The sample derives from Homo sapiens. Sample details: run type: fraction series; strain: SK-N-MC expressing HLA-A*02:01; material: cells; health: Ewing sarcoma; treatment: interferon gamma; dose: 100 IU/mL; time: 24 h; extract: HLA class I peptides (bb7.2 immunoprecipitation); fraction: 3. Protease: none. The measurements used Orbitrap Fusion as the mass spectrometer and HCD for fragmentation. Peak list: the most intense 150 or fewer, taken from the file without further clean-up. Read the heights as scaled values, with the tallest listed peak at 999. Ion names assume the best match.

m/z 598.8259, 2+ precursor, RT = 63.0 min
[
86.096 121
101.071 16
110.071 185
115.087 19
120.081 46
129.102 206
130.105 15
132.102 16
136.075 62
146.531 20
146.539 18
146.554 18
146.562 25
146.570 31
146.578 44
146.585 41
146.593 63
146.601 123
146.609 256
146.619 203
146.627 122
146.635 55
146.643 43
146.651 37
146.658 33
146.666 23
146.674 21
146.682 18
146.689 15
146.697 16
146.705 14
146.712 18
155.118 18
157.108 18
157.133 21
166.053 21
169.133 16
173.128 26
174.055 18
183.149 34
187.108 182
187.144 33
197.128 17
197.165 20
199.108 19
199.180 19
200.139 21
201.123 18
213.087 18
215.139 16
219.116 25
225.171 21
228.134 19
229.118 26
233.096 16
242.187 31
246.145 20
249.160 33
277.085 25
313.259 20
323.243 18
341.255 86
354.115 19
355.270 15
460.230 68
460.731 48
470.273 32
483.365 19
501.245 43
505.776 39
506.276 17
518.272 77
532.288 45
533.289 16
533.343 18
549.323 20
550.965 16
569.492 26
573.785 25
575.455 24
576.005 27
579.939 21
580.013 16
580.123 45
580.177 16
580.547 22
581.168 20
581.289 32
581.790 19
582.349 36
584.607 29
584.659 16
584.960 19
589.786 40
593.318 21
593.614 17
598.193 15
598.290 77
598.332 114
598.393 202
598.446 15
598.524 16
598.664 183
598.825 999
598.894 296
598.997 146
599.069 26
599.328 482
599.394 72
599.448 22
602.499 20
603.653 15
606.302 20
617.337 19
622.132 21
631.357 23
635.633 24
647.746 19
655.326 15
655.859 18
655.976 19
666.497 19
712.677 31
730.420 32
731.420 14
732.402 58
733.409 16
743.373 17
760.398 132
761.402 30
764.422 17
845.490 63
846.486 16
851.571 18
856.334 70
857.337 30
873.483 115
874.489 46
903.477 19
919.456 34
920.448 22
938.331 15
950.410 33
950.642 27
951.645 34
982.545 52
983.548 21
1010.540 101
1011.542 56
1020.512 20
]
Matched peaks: 598.825 is parent 2+ | 110.071 is immonium H | 187.108 is y2 | 760.398 is b6 | 86.096 is immonium L/I | 873.483 is b7 | 1010.540 is b8 | 518.272 is b4 | 845.490 is a7 | 732.402 is a6 | 1011.542 is b8 isotope | 982.545 is a8 | 874.489 is b7 isotope | 120.081 is immonium F | 501.245 is b4-NH3 | 505.776 is b8 2+ | 761.402 is b6 isotope | 631.357 is b5 | 983.548 is a8 isotope | 743.373 is b6-NH3 | 506.276 is b8 2+ isotope | 846.486 is a7 isotope | 733.409 is a6 isotope
Matches:
* RVFDLELHPA 98%
Modified residues: none | Theoretical neutral mass: 1195.6350 Da | Matched intensity: 31% | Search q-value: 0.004 | Taxon: Homo sapiens | Stretches of unproven order: R1-D4, P9-A10